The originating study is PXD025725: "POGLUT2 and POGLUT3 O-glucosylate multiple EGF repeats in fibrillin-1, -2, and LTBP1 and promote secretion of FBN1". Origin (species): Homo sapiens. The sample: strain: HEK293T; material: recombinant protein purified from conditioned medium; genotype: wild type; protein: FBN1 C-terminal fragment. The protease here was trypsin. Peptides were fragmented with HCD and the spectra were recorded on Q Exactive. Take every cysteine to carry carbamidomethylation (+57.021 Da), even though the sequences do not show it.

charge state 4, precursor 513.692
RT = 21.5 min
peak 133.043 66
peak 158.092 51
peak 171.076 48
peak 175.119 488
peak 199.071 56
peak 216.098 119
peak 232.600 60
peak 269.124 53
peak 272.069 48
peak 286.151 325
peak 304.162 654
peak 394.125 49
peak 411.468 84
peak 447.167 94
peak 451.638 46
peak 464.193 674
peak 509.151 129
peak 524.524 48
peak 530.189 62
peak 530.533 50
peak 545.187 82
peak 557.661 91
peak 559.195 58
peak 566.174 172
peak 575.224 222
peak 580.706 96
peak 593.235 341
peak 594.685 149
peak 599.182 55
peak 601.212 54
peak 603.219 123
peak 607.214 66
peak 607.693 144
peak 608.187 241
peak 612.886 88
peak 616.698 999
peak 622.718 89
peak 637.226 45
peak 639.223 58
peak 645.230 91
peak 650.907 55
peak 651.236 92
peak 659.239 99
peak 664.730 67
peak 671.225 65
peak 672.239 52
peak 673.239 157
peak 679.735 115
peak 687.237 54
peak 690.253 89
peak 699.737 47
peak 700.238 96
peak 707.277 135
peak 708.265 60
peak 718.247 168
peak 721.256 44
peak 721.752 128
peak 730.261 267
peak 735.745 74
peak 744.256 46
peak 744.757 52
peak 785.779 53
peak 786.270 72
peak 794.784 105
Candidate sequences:
1. TNDDQTMCLDINECER and a calcium ion in place of two protons (+37.947 Da), position not fixed by the fragments [40%]
2. other [60%]
What each peak is: 175.119 = y1; 304.162 = y2; 464.193 = y3; 232.600 = y3++; 593.235 = y4; 707.277 = y5; 216.098 = b2; 158.092 = y1-NH3; 286.151 = y2-H2O; 447.167 = y3-NH3; 575.224 = y4-H2O; 690.253 = y5-NH3; 199.071 = b2-NH3; 133.043 = Imm-C(cam)